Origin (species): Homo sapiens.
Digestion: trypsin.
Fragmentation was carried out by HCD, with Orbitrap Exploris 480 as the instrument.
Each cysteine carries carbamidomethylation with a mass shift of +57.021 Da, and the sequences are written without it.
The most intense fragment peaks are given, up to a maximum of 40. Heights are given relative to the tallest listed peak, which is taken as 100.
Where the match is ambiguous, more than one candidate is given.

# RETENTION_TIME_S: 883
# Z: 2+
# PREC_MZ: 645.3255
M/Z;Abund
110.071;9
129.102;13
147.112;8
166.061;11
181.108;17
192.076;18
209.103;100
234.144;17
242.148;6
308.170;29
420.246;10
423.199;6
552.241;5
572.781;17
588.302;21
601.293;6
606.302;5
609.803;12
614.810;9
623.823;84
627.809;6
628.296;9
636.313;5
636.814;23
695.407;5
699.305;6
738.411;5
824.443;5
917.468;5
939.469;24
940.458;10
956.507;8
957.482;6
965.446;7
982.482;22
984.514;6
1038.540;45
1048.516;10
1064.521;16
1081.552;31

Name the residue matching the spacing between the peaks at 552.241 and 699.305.
Subtraction gives 147.064, which matches the residue mass of phenylalanine (F) (147.068).

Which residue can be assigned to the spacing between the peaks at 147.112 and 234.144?
Subtraction gives 87.032, which matches the residue mass of serine (S) (87.032).

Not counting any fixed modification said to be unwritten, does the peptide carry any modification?
Yes, it carries carbamylation on K7.

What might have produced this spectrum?
AHVDEFK(carb)SVSK [90%]

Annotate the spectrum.
110.071 = imm H; 129.102 = y1-18; 147.112 = y1; 181.108 = a2; 209.103 = b2; 234.144 = y2; 308.170 = b3; 420.246 = y4; 423.199 = b4; 552.241 = b5; 601.293 = y10-17(2+); 609.803 = y10(2+); 636.313 = parent-18(2+); 636.814 = parent-17(2+); 699.305 = b6; 738.411 = y6; 965.446 = y8-17; 982.482 = y8; 1064.521 = y9-17; 1081.552 = y9

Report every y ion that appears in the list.
y1, y2, y4, y6, y8, y9 and y10.

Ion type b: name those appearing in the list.
b2, b3, b4, b5 and b6.

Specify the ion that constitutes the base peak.
mz=209.103; ion=b2; description=the first 2 residues (AH), charge 1+